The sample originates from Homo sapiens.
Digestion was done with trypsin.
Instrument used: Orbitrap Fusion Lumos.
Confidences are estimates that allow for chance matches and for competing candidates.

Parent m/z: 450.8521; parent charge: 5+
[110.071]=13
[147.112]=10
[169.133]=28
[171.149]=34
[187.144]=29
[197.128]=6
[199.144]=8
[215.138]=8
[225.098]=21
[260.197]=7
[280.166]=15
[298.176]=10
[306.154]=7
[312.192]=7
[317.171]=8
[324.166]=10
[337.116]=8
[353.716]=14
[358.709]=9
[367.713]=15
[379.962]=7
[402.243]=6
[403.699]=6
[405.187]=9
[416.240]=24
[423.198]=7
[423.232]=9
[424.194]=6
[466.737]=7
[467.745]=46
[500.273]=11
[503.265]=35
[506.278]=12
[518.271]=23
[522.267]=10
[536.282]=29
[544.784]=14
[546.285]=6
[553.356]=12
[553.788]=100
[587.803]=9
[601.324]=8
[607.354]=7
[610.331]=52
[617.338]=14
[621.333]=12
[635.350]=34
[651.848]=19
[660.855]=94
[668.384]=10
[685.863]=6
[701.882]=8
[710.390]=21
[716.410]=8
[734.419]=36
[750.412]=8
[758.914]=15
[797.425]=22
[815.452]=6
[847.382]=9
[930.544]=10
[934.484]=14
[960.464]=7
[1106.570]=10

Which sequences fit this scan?
- VVSHPTLPVTITAHEDRHIK, 99%

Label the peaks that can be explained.
110.071: H immonium | 147.112: y1 | 169.133: internal-PV-CO | 171.149: a2 | 187.144: internal-TL-CO | 197.128: internal-PV | 199.144: b2 | 215.138: internal-TL | 225.098: internal-SH | 260.197: y2 | 280.166: internal-PVT-H2O | 298.176: internal-PVT | 306.154: internal-VSH-H2O | 312.192: internal-PTL | 324.166: internal-VSH | 358.709: b7-H2O²⁺ | 367.713: b7²⁺ | 416.240: b8²⁺ | 423.198: internal-SHPT | 423.232: b4 | 467.745: y7²⁺ | 503.265: y8²⁺ | 506.278: y13³⁺ | 544.784: y9-H2O²⁺ | 553.356: y4 | 553.788: y9²⁺ | 601.324: y10-H2O²⁺ | 610.331: y10²⁺ | 621.333: b6 | 651.848: y11-H2O²⁺ | 660.855: y11²⁺ | 668.384: y5 | 701.882: y12-NH3²⁺ | 710.390: y12²⁺ | 716.410: b7-H2O | 734.419: b7 | 758.914: y13²⁺ | 797.425: y6 | 815.452: y14²⁺ | 930.544: b9 | 934.484: y7 | 1106.570: y9

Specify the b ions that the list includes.
b2, b4, b6, b7, b8 and b9.

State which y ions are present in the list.
y1, y2, y4, y5, y6, y7, y8, y9, y10, y11, y12, y13 and y14.

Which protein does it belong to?
Striatin-3 (STRN3, Q13033), residues 687 to 706.

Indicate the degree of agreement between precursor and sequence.
Calculation gives m/z 450.8529, hence an error of -1.7 ppm.